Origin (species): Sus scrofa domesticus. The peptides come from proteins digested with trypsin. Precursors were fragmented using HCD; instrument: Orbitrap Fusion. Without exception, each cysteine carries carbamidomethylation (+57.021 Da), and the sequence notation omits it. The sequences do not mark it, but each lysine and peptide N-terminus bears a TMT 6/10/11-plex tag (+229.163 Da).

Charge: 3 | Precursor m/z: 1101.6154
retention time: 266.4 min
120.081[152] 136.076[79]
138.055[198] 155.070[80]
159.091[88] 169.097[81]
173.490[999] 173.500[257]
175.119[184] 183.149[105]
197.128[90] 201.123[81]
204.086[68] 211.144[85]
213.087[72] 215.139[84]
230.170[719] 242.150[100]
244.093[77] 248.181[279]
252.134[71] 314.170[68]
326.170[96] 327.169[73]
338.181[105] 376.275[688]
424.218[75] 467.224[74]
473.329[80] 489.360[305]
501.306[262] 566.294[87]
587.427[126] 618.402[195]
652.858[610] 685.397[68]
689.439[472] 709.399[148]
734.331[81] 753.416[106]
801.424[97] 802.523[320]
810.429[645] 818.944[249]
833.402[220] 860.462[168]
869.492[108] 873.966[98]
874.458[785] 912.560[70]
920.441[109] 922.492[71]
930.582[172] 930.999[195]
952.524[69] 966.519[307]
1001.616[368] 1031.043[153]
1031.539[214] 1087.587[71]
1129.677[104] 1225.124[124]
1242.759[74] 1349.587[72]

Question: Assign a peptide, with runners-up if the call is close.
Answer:
  KLEGDSTDLSDQIAELQAQIAELK [0.99]

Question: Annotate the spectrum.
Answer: y1+ 376.275, y2+ 489.360, y3+ 618.402, y4+ 689.439, y5+ 802.523, y6+ 930.582, y8+ 1129.677, y9+ 1242.759, b1+ 587.427, b5++ 501.306, b8++ 652.858, b9++ 709.399, b11++ 810.429, b12++ 874.458, b13++ 930.999, b14++ 966.519, b15++ 1031.043, b16++ 1087.587, b11-H2O++ 801.424, b13-NH3++ 922.492, int(LS) 201.123, int(QI) 242.150, int(DQ) 244.093, int(IAE) 314.170, cleaved tag 230.170, b15++ isotope 1031.539

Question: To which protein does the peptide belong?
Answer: Myosin-9 (MYH9, A0A8D1E3F8), residues 1143 to 1166 (shared; other genes: 13).

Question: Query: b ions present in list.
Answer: b1, b5, b8, b9, b11, b12, b13, b14, b15 and b16.

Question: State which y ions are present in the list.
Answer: y1, y2, y3, y4, y5, y6, y8 and y9.